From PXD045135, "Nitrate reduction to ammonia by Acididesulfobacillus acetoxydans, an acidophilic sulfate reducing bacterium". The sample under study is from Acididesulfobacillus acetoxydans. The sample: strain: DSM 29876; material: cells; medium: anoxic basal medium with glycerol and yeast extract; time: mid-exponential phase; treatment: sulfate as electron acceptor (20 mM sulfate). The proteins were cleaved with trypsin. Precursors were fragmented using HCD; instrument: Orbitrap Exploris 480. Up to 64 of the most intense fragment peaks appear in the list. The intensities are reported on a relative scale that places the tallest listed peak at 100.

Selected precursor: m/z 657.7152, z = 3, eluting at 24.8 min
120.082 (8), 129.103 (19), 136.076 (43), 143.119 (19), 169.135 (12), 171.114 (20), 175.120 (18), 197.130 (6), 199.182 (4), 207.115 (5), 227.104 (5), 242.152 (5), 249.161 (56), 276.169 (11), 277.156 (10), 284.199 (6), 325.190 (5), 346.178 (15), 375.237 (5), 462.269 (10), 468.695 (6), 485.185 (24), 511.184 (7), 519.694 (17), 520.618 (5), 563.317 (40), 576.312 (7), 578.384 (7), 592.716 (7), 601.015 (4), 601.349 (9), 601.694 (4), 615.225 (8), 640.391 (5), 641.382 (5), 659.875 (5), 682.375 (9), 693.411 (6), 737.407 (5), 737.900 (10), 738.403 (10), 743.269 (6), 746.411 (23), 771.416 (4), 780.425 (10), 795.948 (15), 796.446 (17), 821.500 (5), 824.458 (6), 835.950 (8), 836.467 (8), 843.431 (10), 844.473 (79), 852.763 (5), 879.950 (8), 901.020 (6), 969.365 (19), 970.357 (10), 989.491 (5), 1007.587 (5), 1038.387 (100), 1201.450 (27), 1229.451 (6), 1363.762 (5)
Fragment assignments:
y4: 578.384
y5 +D: 693.411
y6 +K: 821.500
y7 +W: 1007.587
y10 +NEL: 1363.762
y10++: 682.375
y11++ +Q: 746.411
y12++ +V: 795.948
y13++ +P: 844.473
y13+++: 563.317
y14++ +L: 901.020
y14+++: 601.015
b2 +GL: 171.114
b3 +L: 284.199
y1-H2O: 129.103
y11-H2O++: 737.407
y11-NH3++: 737.900
y13-NH3++: 835.950
a2: 143.119
internal PVQ: 325.190
imm. F: 120.082
y14+++ M+1: 601.349
y11-NH3++ M+1: 738.403
y12++ M+1: 796.446
Interpretation: GLLPVQNELWKDKFRK
Assignment confidence: 0.99
Error: +6.9 ppm
Explained intensity: 39%
Backbone bonds with an ion: 9 of 15
Protein: CobQ/CobB/MinD/ParA nucleotide binding domain protein (DEACI_4121, A0A8S0W5M2)
Taxon: Acididesulfobacillus acetoxydans
Residues the ladder does not order: G1-L2, N7-L9, K13-K16